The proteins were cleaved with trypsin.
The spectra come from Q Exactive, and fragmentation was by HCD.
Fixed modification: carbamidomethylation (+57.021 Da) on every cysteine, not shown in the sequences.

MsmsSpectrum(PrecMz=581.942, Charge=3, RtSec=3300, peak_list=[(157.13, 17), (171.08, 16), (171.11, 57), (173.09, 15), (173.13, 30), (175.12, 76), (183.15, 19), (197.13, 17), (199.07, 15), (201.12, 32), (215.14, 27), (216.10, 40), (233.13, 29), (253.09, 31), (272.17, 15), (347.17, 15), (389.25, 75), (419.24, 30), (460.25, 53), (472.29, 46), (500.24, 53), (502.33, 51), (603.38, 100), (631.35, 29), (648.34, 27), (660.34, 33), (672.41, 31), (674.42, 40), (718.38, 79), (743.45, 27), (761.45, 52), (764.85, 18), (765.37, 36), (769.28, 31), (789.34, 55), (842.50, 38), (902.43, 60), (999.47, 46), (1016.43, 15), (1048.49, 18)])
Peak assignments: 175.12 -> y1 | 389.25 -> y3 | 502.33 -> y4 | 603.38 -> y5 | 674.42 -> y6 | 761.45 -> y7 | 764.85 -> y15++ | 216.10 -> b2 | 199.07 -> b2-NH3
Proposed peptide: TNDQAGDGTTSATILTR and a sodium ion in place of a proton (+21.982 Da), position not fixed by the fragments
Reliability: 0.40
Not ruled out: none
Precursor neutral mass: 1742.804 Da